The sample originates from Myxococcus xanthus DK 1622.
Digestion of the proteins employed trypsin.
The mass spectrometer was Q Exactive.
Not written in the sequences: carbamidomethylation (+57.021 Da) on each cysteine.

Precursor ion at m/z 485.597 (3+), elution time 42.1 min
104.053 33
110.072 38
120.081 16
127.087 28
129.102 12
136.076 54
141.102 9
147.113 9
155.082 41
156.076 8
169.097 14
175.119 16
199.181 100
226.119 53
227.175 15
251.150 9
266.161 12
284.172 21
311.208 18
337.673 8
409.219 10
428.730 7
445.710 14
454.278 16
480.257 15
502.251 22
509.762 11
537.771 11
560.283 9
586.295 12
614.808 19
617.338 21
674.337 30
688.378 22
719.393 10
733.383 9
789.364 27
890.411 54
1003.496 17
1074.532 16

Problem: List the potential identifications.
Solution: LIGPALTDGHAYAR (firm)

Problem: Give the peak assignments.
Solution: a2 = 199.18; imm Y = 136.08; y8 = 890.41; GPA internal = 226.12; GP internal = 155.08; imm H = 110.07; y6 = 674.34; GP-CO internal = 127.09; y7 = 789.36; y9++ = 502.25; y12++ = 614.81; y9 = 1003.50; y1 = 175.12; y10 = 1074.53; y4 = 480.26; b2 = 227.18; y8++ = 445.71; PA internal = 169.10; y11++ = 586.30; y10++ = 537.77; y3 = 409.22; PA-CO internal = 141.10; y6++ = 337.67